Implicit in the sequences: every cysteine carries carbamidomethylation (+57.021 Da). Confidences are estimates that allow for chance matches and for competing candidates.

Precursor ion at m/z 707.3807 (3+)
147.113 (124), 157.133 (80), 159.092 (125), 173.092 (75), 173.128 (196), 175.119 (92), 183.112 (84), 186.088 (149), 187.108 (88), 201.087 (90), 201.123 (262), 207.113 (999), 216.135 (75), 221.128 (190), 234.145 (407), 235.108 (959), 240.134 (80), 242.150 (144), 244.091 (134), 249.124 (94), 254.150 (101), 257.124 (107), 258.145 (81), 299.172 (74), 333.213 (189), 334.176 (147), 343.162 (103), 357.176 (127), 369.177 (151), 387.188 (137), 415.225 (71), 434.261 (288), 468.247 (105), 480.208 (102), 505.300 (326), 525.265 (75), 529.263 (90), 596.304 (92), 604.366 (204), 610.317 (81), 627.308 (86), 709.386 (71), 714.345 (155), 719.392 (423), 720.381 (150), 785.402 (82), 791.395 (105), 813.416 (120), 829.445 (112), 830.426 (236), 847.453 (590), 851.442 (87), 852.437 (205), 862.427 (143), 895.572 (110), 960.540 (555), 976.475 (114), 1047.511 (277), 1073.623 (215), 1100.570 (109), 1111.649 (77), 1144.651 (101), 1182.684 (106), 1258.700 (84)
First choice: AYVSGLEAANALLQDVATVSK
P(correct): 0.99
Could also be: none
Formula: C93H154N24O32
Theoretical neutral mass: 2119.1161 Da
Explained intensity: 76%
Bond coverage: 15 of 20
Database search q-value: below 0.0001
Protein: PDS-like 1, phytoene desaturase-like protein, phytoene dehydrogenase-like protein (PDS-like1, B5Y509)
Observed mass: 2119.120 Da
Marked peaks:
147.113 124 y1
157.133 80 none
159.092 125 none
173.092 75 AT internal
173.128 196 TV-CO internal
175.119 92 none
183.112 84 TV-H2O internal
186.088 149 AN internal
187.108 88 VS internal
201.087 90 EA internal
201.123 262 TV internal
207.113 999 a2
216.135 75 y2-H2O
221.128 190 none
234.145 407 y2
235.108 959 b2
240.134 80 SGL-H2O internal
242.150 144 LQ internal
244.091 134 QD internal
249.124 94 none
254.150 101 none
257.124 107 AAN internal
258.145 81 SGL internal
299.172 74 NAL internal
333.213 189 y3
334.176 147 b3
343.162 103 QDV internal
357.176 127 LQD internal
369.177 151 none
387.188 137 SGLE internal
415.225 71 y8-H2O++
434.261 288 y4
468.247 105 none
480.208 102 none
505.300 326 y5
525.265 75 none
529.263 90 none
596.304 92 none
604.366 204 y6
610.317 81 none
627.308 86 none
709.386 71 none
714.345 155 none
719.392 423 y7
720.381 150 none
785.402 82 none
791.395 105 b8
813.416 120 none
829.445 112 y8-H2O
830.426 236 y8-NH3
847.453 590 y8
851.442 87 none
852.437 205 none
862.427 143 b9
895.572 110 none
960.540 555 y9
976.475 114 b10
1047.511 277 b11
1073.623 215 y10
1100.570 109 none
1111.649 77 none
1144.651 101 y11
1182.684 106 none
1258.700 84 y12

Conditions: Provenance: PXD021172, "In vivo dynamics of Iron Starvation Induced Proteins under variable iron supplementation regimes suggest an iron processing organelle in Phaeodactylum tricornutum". This sample is of Phaeodactylum tricornutum origin. Experimental condition: material: cells. Cleavage enzyme: trypsin. Instrument | Q Exactive Plus.